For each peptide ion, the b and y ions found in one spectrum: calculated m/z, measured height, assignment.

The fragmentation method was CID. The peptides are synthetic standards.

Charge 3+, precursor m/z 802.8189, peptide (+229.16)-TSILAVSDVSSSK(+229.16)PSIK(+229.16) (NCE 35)
288.700 1 y3²⁺
331.218 9 b1
376.276 29 y1
418.250 12 b2
489.360 10 y2
515.855 10 y5²⁺
531.334 22 b3
559.371 10 y6²⁺
576.392 6 y3
602.887 22 y7²⁺
644.418 32 b4
646.403 24 y8²⁺
673.445 100 y4
695.937 67 y9²⁺
715.455 38 b5
753.451 12 y10²⁺
814.524 23 b6
846.501 28 y12²⁺
867.506 36 b13²⁺
882.019 21 y13²⁺
901.556 8 b7
916.032 6 b14²⁺
938.561 38 y14²⁺
959.549 9 b15²⁺
995.103 7 y15²⁺
1016.091 7 b16²⁺
1016.583 62 b8
1030.703 10 y5
1038.620 24 y16²⁺
1115.651 17 b9
1117.734 18 y6
1202.683 8 b10
1204.767 9 y7
1289.715 2 b11
1291.799 8 y8
1376.747 3 b12
1390.867 3 y9
1505.894 2 y10
1592.926 3 y11
1691.994 2 y12
1734.005 1 b13

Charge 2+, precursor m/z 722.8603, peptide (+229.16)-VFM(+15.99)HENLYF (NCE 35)
329.150 3 y2
380.704 2 b4²⁺
445.226 7 b5²⁺
476.307 1 b2
502.247 43 b6²⁺
558.789 100 b7²⁺
623.342 3 b3
640.321 40 b8²⁺
760.401 4 b4
822.378 1 y6
889.444 5 b5
1003.487 2 b6
1116.482 3 y8

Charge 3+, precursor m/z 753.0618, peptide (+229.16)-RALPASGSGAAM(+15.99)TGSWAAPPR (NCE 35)
272.172 4 y2
285.700 3 b3²⁺
334.226 1 b4²⁺
349.193 3 y6²⁺
369.224 62 y3
386.271 3 b1
413.261 1 b6²⁺
440.262 20 y4
441.772 5 b7²⁺
457.308 3 b2
471.743 3 y9²⁺
485.288 6 b8²⁺
511.299 16 y5
513.798 13 b9²⁺
545.261 3 y10²⁺
549.317 38 b10²⁺
570.393 13 b3
580.779 5 y11²⁺
584.835 39 b11²⁺
616.298 1 y12²⁺
644.809 10 y13²⁺
658.353 37 b12²⁺
667.445 8 b4
688.325 11 y14²⁺
697.378 19 y6
708.877 28 b13²⁺
716.836 100 y15²⁺
737.388 43 b14²⁺
738.482 41 b5
760.352 1 y16²⁺
780.904 8 b15²⁺
784.410 10 y7
795.870 3 y17²⁺
825.514 6 b6
841.432 28 y8
844.396 6 y18²⁺
873.943 9 b16²⁺
882.536 6 b7
900.939 11 y19²⁺
909.462 37 b17²⁺
936.457 8 y20²⁺
942.479 25 y9
944.980 89 b18²⁺
969.568 6 b8
993.507 6 b19²⁺
1026.589 9 b9
1042.033 11 b20²⁺
1089.515 11 y10
1097.626 10 b10
1160.552 8 y11
1168.664 8 b11
1288.610 1 y13
1315.699 1 b12

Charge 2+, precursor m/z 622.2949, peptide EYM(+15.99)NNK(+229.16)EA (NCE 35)
219.098 12 y2
402.724 3 y5²⁺
440.149 6 b3
476.242 59 y6²⁺
513.250 38 b6²⁺
554.192 9 b4
557.774 6 y7²⁺
576.355 65 y3
577.771 100 b7²⁺
668.234 9 b5
690.398 21 y4
804.441 53 y5
951.477 6 y6
1025.492 15 b6

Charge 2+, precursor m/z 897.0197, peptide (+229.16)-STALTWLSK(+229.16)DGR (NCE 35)
317.202 9 b1
347.167 2 y3
418.250 10 b2
489.287 24 b3
545.814 2 y7²⁺
596.338 4 y8²⁺
602.371 23 b4
652.880 2 y9²⁺
688.398 6 y10²⁺
703.419 14 b5
704.425 17 y4
723.940 6 b9²⁺
738.922 8 y11²⁺
781.453 20 b10²⁺
791.457 24 y5
809.964 12 b11²⁺
889.498 4 b6
904.541 12 y6
1002.582 11 b7
1089.614 5 b8
1090.621 23 y7
1191.668 29 y8
1304.752 18 y9
1375.790 6 y10
1446.872 3 b9
1476.837 9 y11
1561.899 100 b10
1618.921 8 b11